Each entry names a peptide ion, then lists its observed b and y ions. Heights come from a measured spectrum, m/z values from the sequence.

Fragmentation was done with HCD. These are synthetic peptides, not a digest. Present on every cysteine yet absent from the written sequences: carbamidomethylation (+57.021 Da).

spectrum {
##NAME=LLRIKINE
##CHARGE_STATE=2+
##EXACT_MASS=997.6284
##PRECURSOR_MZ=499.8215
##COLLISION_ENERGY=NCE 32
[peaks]
148.060, 29 <y1>
227.175, 10 <b2>
262.103, 87 <y2>
369.273, 13 <b6(2+)>
383.277, 24 <b3>
426.295, 25 <b7(2+)>
443.279, 10 <y7(2+)>
496.361, 20 <b4>
624.456, 100 <b5>
737.540, 77 <b6>
851.583, 17 <b7>
885.552, 13 <y7>
}

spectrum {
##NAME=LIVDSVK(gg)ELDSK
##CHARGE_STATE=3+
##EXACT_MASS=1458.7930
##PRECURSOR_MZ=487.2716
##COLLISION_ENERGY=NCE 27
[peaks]
147.113, 26 <y1>
227.175, 96 <b2>
234.145, 53 <y2>
326.244, 10 <b3>
349.172, 18 <y3>
417.222, 13 <y6(2+)>
441.271, 5 <b4>
462.256, 14 <y4>
510.272, 33 <y8(2+)>
567.786, 29 <y9(2+)>
591.298, 40 <y5>
617.320, 100 <y10(2+)>
673.862, 25 <y11(2+)>
833.436, 41 <y6>
932.505, 7 <y7>
1019.537, 18 <y8>
1134.564, 19 <y9>
}

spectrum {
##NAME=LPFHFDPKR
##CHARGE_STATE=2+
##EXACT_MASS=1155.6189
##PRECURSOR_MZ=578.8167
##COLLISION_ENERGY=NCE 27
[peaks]
175.119, 22 <y1>
211.144, 12 <b2>
358.213, 7 <b3>
400.214, 30 <y6(2+)>
400.267, 76 <y3>
473.748, 32 <y7(2+)>
495.271, 10 <b4>
515.294, 10 <y4>
522.275, 100 <y8(2+)>
642.340, 5 <b5>
662.362, 30 <y5>
757.367, 47 <b6>
799.421, 25 <y6>
946.489, 23 <y7>
982.515, 8 <b8>
1043.542, 5 <y8>
}

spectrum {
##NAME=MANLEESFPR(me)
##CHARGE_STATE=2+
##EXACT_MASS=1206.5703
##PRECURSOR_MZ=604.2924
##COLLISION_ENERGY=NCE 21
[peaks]
189.135, 2 <y1>
203.085, 23 <b2>
286.187, 32 <y2>
317.128, 42 <b3>
430.212, 29 <b4>
433.256, 19 <y3>
503.254, 42 <y8(2+)>
520.288, 32 <y4>
538.772, 10 <y9(2+)>
559.254, 24 <b5>
649.330, 61 <y5>
688.297, 9 <b6>
775.329, 7 <b7>
778.373, 100 <y6>
891.457, 29 <y7>
922.398, 6 <b8>
1005.500, 33 <y8>
1076.537, 9 <y9>
}

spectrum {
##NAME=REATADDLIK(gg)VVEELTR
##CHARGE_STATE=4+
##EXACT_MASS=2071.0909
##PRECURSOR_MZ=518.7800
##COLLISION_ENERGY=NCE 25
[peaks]
175.119, 8 <y1>
195.129, 2 <y3(2+)>
276.167, 17 <y2>
286.151, 2 <b2>
322.654, 3 <b6(2+)>
324.172, 2 <y5(2+)>
357.188, 4 <b3>
373.706, 6 <y6(2+)>
380.167, 11 <b7(2+)>
389.251, 22 <y3>
409.882, 4 <b10(3+)>
436.709, 9 <b8(2+)>
458.236, 19 <b4>
493.251, 6 <b9(2+)>
518.293, 50 <y4>
529.273, 23 <b5>
544.309, 70 <y8(2+)>
600.851, 100 <y9(2+)>
614.320, 14 <b10(2+)>
644.300, 14 <b6>
647.336, 72 <y5>
657.393, 11 <y10(2+)>
663.854, 18 <b11(2+)>
713.388, 8 <b12(2+)>
714.906, 6 <y11(2+)>
746.404, 25 <y6>
759.327, 79 <b7>
772.420, 9 <y12(2+)>
777.910, 3 <b13(2+)>
842.431, 5 <b14(2+)>
845.473, 16 <y7>
872.411, 42 <b8>
985.495, 36 <b9>
1087.611, 4 <y8>
}

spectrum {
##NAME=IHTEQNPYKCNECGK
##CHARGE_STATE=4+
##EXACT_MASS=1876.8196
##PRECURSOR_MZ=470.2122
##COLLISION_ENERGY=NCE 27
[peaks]
147.113, 2 <y1>
204.134, 3 <y2>
251.150, 12 <b2>
305.153, 3 <b5(2+)>
352.198, 3 <b3>
362.175, 3 <b6(2+)>
364.165, 8 <y3>
385.836, 44 <y9(3+)>
448.192, 8 <y7(2+)>
481.241, 7 <b4>
493.208, 3 <y4>
529.723, 20 <y8(2+)>
578.250, 100 <y9(2+)>
607.250, 3 <y5>
609.299, 17 <b5>
635.271, 8 <y10(2+)>
723.342, 6 <b6>
767.281, 9 <y6>
895.376, 6 <y7>
1058.439, 3 <y8>
}

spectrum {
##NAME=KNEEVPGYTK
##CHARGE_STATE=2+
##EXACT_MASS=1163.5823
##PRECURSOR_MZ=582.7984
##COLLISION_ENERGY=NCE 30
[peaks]
147.113, 18 <y1>
243.145, 6 <b2>
248.160, 24 <y2>
372.188, 5 <b3>
411.224, 5 <y3>
468.245, 8 <y4>
501.230, 6 <b4>
509.746, 2 <b9(2+)>
518.751, 2 <y9(2+)>
565.298, 100 <y5>
600.299, 21 <b5>
664.366, 16 <y6>
754.373, 9 <b7>
793.409, 15 <y7>
917.436, 16 <b8>
922.452, 25 <y8>
1018.484, 8 <b9>
1036.495, 48 <y9>
}

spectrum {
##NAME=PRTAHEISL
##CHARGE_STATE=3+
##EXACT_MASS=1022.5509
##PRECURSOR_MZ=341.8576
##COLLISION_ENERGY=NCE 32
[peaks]
110.071, 32 <imm(H)>
132.102, 29 <y1>
219.134, 6 <y2>
254.161, 9 <b2>
282.156, 100 <b5(2+)>
346.677, 90 <b6(2+)>
355.209, 2 <b3>
403.219, 8 <b7(2+)>
426.246, 30 <b4>
446.735, 3 <b8(2+)>
563.305, 79 <b5>
692.347, 35 <b6>
}

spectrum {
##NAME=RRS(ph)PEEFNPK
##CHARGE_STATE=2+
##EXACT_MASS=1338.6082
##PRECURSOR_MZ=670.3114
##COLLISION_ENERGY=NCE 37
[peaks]
147.113, 30 <y1>
244.166, 100 <y2>
313.210, 15 <b2>
353.655, 8 <b5(2+)>
358.208, 13 <y3>
418.177, 14 <b6(2+)>
480.208, 3 <b3>
505.277, 10 <y4>
548.732, 30 <b8(2+)>
634.320, 5 <y5>
706.303, 6 <b5>
835.346, 9 <b6>
860.415, 24 <y7>
1096.457, 27 <b8>
}

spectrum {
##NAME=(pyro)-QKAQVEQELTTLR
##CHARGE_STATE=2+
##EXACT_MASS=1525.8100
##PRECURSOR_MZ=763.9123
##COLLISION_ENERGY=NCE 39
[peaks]
175.119, 52 <y1>
240.134, 66 <b2>
288.203, 16 <y2>
311.171, 53 <b3>
389.251, 21 <y3>
439.230, 29 <b4>
490.298, 34 <y4>
538.298, 5 <b5>
603.382, 45 <y5>
667.341, 3 <b6>
732.425, 34 <y6>
860.484, 57 <y7>
924.442, 1 <b8>
989.526, 100 <y8>
1088.595, 58 <y9>
1216.653, 12 <y10>
1287.690, 12 <y11>
}

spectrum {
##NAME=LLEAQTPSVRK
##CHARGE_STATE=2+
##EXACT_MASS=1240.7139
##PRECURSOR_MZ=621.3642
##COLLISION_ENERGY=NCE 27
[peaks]
147.113, 3 <y1>
227.175, 67 <b2>
303.214, 7 <y2>
356.218, 35 <b3>
402.282, 2 <y3>
408.240, 4 <y7(2+)>
427.255, 19 <b4>
443.759, 26 <y8(2+)>
489.314, 3 <y4>
508.280, 86 <y9(2+)>
548.311, 3 <b10(2+)>
555.314, 12 <b5>
564.822, 41 <y10(2+)>
586.367, 100 <y5>
656.361, 15 <b6>
687.415, 70 <y6>
815.473, 53 <y7>
886.510, 60 <y8>
939.515, 1 <b9>
1015.553, 79 <y9>
1095.616, 4 <b10>
1128.637, 4 <y10>
}

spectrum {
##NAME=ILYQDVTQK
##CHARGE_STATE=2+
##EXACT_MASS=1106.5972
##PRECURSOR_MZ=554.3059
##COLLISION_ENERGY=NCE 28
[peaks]
147.113, 6 <y1>
227.175, 31 <b2>
275.171, 4 <y2>
359.690, 1 <y6(2+)>
376.219, 12 <y3>
390.239, 2 <b3>
441.222, 15 <y7(2+)>
475.287, 6 <y4>
497.764, 3 <y8(2+)>
590.314, 21 <y5>
718.373, 23 <y6>
881.436, 100 <y7>
994.520, 22 <y8>
}

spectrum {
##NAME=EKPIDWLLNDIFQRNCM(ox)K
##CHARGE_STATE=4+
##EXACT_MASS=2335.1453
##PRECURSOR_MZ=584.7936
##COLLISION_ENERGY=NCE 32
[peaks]
147.113, 7 <y1>
258.145, 6 <b2>
294.148, 3 <y2>
385.198, 2 <b6(2+)>
426.694, 2 <y6(2+)>
441.740, 2 <b7(2+)>
454.179, 2 <y3>
485.567, 1 <y11(3+)>
500.229, 16 <y7(2+)>
556.771, 23 <y8(2+)>
568.222, 1 <y4>
583.309, 9 <b5>
614.284, 24 <y9(2+)>
661.326, 1 <y15(3+)>
671.306, 89 <y10(2+)>
693.677, 1 <y16(3+)>
724.323, 4 <y5>
727.848, 100 <y11(2+)>
742.893, 2 <b12(2+)>
769.388, 23 <b6>
784.390, 15 <y12(2+)>
852.381, 4 <y6>
877.429, 2 <y13(2+)>
882.472, 10 <b7>
934.943, 1 <y14(2+)>
991.485, 1 <y15(2+)>
995.556, 1 <b8>
999.450, 9 <y7>
1112.534, 2 <y8>
1227.561, 1 <y9>
}

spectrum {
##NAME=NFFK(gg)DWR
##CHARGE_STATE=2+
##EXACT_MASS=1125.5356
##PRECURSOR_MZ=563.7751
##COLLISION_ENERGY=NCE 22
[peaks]
175.119, 16 <y1>
262.119, 41 <b2>
361.198, 63 <y2>
409.187, 20 <b3>
433.219, 24 <y5(2+)>
476.225, 19 <y3>
506.754, 58 <y6(2+)>
651.325, 12 <b4>
718.363, 44 <y4>
766.352, 33 <b5>
865.432, 100 <y5>
952.431, 6 <b6>
}